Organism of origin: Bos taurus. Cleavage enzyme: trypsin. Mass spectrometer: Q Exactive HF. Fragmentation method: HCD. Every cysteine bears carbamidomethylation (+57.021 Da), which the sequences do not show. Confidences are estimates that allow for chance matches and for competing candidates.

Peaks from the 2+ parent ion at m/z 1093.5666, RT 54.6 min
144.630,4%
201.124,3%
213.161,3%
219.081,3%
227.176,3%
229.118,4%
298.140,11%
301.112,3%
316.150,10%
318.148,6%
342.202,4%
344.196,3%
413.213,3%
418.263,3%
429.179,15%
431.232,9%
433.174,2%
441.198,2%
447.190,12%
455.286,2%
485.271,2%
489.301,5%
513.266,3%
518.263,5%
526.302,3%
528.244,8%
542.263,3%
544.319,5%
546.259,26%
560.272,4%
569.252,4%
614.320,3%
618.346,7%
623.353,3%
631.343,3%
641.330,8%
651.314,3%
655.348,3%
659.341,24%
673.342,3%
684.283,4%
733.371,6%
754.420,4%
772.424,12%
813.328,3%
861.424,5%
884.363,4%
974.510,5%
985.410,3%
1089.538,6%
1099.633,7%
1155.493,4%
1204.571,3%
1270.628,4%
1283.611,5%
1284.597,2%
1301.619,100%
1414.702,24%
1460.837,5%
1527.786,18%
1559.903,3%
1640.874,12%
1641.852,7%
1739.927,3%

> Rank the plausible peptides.
* DLSMVILLPDDIQDEATGLK (secure)

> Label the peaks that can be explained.
201.124 -> a2+; 213.161 -> int VI; 219.081 -> int SM; 227.176 -> int IL; 229.118 -> b2+; 298.140 -> b3-H2O+; 316.150 -> b3+; 318.148 -> int SMV; 344.196 -> int MVI; 418.263 -> y4+; 429.179 -> b4-H2O+; 431.232 -> int LSMV; 441.198 -> int LPDD; 447.190 -> b4+; 489.301 -> y5+; 518.263 -> a5+; 528.244 -> b5-H2O+; 546.259 -> b5+; 569.252 -> int PDDIQ; 618.346 -> y6+; 631.343 -> a6+; 641.330 -> b6-H2O+; 651.314 -> y12++; 659.341 -> b6+; 684.283 -> int PDDIQD; 733.371 -> y7+; 754.420 -> b7-H2O+; 772.424 -> b7+; 861.424 -> y8+; 974.510 -> y9+; 1089.538 -> y10+; 1204.571 -> y11+; 1283.611 -> y12-H2O+; 1284.597 -> y12-NH3+; 1301.619 -> y12+; 1414.702 -> y13+; 1527.786 -> y14+; 1640.874 -> y15+; 1739.927 -> y16+